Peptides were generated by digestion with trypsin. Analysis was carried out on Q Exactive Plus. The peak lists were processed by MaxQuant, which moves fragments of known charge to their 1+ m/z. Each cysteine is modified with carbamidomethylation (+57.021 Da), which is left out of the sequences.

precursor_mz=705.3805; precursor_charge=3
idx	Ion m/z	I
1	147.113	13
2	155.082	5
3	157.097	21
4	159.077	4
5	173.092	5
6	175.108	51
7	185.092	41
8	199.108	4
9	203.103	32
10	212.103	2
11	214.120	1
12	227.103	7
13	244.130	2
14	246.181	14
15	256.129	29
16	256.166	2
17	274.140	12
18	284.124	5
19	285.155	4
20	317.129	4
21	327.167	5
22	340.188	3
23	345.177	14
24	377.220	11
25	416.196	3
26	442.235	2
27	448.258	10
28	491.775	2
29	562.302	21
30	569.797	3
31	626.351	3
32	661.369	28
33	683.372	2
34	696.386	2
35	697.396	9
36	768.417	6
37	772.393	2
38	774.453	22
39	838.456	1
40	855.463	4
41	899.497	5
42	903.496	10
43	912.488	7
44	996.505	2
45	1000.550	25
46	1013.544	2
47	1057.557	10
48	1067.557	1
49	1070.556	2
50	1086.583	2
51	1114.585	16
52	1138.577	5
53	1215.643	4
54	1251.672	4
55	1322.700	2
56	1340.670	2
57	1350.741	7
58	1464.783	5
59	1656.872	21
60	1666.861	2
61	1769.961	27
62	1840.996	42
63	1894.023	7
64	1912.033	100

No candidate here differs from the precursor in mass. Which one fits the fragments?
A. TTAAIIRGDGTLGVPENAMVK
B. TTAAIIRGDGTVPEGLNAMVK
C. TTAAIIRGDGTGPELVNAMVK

Final answer: C, TTAAIIRGDGTGPELVNAMVK. The matched b and y ions number 17 for A, 17 for B and 23 for C.

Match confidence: 99%
Assigned peaks: y1 = 147.113, y2 = 246.181, y3 = 377.220, y4 = 448.258, y5 = 562.302, y6 = 661.369, y7 = 774.453, y8 = 903.496, y9 = 1000.550, y12 = 1215.643, y15 2+ = 772.393, y16 = 1656.872, y17 = 1769.961, y18 = 1840.996, y19 = 1912.033, b2 = 203.103, b3 = 274.140, b4 = 345.177, b9 = 899.497, b11 = 1057.557, b12 = 1114.585, b14 = 1340.670, b17 = 1666.861, y9-H2O 2+ = 491.775, y18-NH3 2+ = 912.488, y19-H2O = 1894.023, b2-H2O = 185.092, b3-H2O = 256.129, b4-H2O = 327.167, a2 = 175.108, a12 = 1086.583, internal GP = 155.082, internal GT = 159.077, internal TA = 173.092, internal PE-CO = 199.108, internal VN = 214.120, internal PE = 227.103, internal TAA = 244.130, internal AAI = 256.166, internal GPE = 284.124, internal VNA = 285.155, internal NAM = 317.129, internal PEL = 340.188, internal VNAM = 416.196